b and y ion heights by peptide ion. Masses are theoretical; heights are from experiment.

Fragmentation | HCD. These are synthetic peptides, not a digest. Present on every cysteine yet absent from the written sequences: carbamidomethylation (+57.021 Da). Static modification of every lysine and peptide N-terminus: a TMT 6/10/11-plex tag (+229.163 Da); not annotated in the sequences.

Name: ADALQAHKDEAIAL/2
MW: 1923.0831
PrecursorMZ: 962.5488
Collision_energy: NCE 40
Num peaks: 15
301.207 200 b1
416.234 999 b2
487.271 539 b3
600.355 420 b4
647.388 80 b8++
704.901 599 b9++
728.414 589 b5
769.422 579 b10++
799.451 360 b6
804.941 250 b11++
861.483 70 b12++
936.510 170 b7
988.588 70 y7
1125.646 50 y8
1196.684 40 y9

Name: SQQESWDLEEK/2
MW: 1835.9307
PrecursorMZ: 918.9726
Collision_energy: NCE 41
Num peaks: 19
317.202 999 b1
376.276 909 y1
445.261 929 b2
505.318 619 y2
573.319 839 b3
634.361 340 y3
702.362 939 b4
747.445 599 y4
789.394 509 b5
862.472 230 y5
975.473 110 b6
1048.551 100 y6
1090.500 889 b7
1135.583 140 y7
1203.584 90 b8
1264.626 40 y8
1332.627 50 b9
1392.684 10 y9
1461.670 30 b10

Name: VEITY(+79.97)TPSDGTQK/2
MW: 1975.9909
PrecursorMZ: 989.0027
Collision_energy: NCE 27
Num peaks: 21
329.239 350 b1
376.276 290 y1
458.281 490 b2
504.334 120 y2
571.365 310 b3
605.382 40 y3
662.403 999 y4
672.413 140 b4
777.430 80 y5
864.462 20 y6
915.443 160 b5
961.515 420 y7
1016.490 250 b6
1062.563 160 y8
1200.575 20 b8
1305.593 40 y9
1315.602 370 b9
1406.640 140 y10
1519.724 70 y11
1601.730 20 b12
1648.767 40 y12

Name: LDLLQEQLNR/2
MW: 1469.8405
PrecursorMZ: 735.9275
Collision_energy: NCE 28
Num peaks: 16
175.119 312 y1
289.162 62 y2
343.254 406 b1
402.246 62 y3
458.281 999 b2
530.305 375 y4
571.365 250 b3
659.347 94 y5
684.449 312 b4
787.406 156 y6
812.508 219 b5
900.490 94 y7
941.551 250 b6
1013.574 375 y8
1069.609 94 b7
1128.601 156 y9

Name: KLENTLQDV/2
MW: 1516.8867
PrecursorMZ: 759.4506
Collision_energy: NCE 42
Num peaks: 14
118.086 100 y1
233.113 60 y2
361.172 30 y3
472.302 999 b4++
522.826 899 b5++
579.368 210 b6++
587.428 270 b1
643.398 100 b7++
700.512 100 b2
700.911 140 b8++
829.555 130 b3
943.598 280 b4
1044.645 120 b5
1157.729 30 b6

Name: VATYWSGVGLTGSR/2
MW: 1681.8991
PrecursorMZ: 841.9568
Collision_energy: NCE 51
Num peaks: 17
175.119 509 y1
262.151 80 y2
319.172 120 y3
329.239 999 b1
345.201 40 y7++
400.276 759 b2
417.227 10 y9++
420.220 70 y4
501.323 639 b3
533.304 20 y5
590.326 50 y6
664.387 300 b4
689.394 10 y7
746.416 40 y8
850.466 50 b5
937.498 40 b6
994.520 40 b7

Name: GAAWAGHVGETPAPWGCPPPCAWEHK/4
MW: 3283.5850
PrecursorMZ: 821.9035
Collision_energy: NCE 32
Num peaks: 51
257.171 50 y2++
321.692 10 y3++
358.229 10 b2
376.276 180 y1
414.732 20 y4++
429.266 40 b3
440.735 569 b7++
450.250 20 y5++
490.269 220 b8++
513.335 200 y2
518.780 160 b9++
530.266 20 y6++
578.792 170 y7++
583.301 330 b10++
615.345 70 b4
617.627 80 y13+++
627.319 490 y8++
633.825 370 b11++
642.377 110 y3
673.657 20 y15+++
675.845 999 y9++
682.351 70 b12++
686.382 100 b5
717.870 679 b13++
743.404 330 b6
755.860 60 y10++
766.396 40 b14++
784.371 90 y11++
828.457 120 y4
859.436 50 b15++
877.411 30 y12++
880.463 140 b7
887.947 140 b16++
899.494 70 y5
925.937 320 y13++
961.456 30 y14++
967.962 190 b17++
979.531 70 b8
1009.982 180 y15++
1036.553 20 b9
1059.524 60 y6
1060.506 50 y16++
1156.577 240 y7
1165.595 60 b10
1193.557 20 b21++
1253.630 250 y8
1266.643 80 b11
1350.683 320 y9
1434.733 70 b13
1510.713 10 y10
1567.735 20 y11

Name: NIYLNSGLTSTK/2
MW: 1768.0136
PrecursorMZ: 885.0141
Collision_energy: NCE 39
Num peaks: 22
344.213 999 b1
376.276 320 y1
457.297 719 b2
477.323 210 y2
564.355 290 y3
575.337 10 y9++
620.361 639 b3
665.403 280 y4
733.445 240 b4
778.487 70 y5
835.509 170 y6
847.488 190 b5
922.541 200 y7
934.520 70 b6
991.541 130 b7
1036.584 210 y8
1104.625 80 b8
1149.668 150 y9
1205.673 40 b9
1292.705 20 b10
1312.731 160 y10
1425.815 40 y11